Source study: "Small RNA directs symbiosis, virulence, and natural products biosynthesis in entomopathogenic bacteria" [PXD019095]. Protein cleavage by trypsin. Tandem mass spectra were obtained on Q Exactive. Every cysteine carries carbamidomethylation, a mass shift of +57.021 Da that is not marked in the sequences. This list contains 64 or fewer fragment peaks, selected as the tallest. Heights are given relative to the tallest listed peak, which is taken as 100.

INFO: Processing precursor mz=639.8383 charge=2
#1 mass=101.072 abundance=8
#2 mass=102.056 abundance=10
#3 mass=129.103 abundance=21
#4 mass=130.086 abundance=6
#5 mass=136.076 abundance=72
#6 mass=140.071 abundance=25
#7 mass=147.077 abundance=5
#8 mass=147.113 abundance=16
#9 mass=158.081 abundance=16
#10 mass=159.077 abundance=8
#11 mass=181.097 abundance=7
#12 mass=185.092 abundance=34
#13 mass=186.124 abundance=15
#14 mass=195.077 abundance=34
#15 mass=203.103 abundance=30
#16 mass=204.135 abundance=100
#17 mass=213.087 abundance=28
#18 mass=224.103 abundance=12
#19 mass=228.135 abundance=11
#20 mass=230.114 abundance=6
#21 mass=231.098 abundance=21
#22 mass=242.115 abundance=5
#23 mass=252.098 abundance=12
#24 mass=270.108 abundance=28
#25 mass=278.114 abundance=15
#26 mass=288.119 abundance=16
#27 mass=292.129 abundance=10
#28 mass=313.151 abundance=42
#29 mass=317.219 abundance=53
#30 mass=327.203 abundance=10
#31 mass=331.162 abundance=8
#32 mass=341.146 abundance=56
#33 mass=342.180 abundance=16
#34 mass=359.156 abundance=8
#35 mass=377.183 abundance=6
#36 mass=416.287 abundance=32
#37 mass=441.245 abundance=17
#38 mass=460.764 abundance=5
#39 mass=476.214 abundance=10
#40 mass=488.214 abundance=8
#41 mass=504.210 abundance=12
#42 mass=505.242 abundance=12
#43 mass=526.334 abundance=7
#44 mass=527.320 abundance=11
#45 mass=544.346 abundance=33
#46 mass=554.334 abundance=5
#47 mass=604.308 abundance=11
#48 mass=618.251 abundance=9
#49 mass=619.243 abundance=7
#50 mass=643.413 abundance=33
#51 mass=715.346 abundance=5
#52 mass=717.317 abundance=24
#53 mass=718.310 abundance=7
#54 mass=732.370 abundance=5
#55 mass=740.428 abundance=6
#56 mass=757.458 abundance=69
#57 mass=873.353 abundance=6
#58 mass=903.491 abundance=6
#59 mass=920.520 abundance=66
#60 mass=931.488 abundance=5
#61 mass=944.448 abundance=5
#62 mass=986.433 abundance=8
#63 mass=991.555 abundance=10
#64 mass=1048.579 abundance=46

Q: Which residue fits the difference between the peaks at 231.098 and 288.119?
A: The observed gap, 57.021, agrees with the residue mass of glycine (G), 57.021.

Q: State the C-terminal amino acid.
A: K, that is, lysine.

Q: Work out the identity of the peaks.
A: [(147.113, "y1"), (204.135, "y2"), (317.219, "y3"), (416.287, "y4"), (544.346, "y5"), (643.413, "y6"), (757.458, "y7"), (920.520, "y8"), (460.764, "y8(2+)"), (991.555, "y9"), (1048.579, "y10"), (231.098, "b2"), (288.119, "b3"), (359.156, "b4"), (129.103, "y1-H2O"), (130.086, "y1-NH3"), (186.124, "y2-H2O"), (527.320, "y5-NH3"), (740.428, "y7-NH3"), (903.491, "y8-NH3"), (213.087, "b2-H2O"), (270.108, "b3-H2O"), (341.146, "b4-H2O"), (504.210, "b5-H2O"), (618.251, "b6-H2O"), (619.243, "b6-NH3"), (717.317, "b7-H2O"), (718.310, "b7-NH3"), (944.448, "b9-H2O"), (102.056, "a1"), (203.103, "a2"), (331.162, "a4"), (159.077, "internal TG"), (228.135, "internal VQ"), (230.114, "internal TGA"), (278.114, "internal YN"), (292.129, "internal GAY"), (327.203, "internal VQV"), (342.180, "internal NVQ"), (377.183, "internal YNV"), (441.245, "internal NVQV"), (505.242, "internal YNVQ"), (101.072, "imm(Q)"), (136.076, "imm(Y)")]

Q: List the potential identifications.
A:
#1 ETGAYNVQVIGK	secure, 99%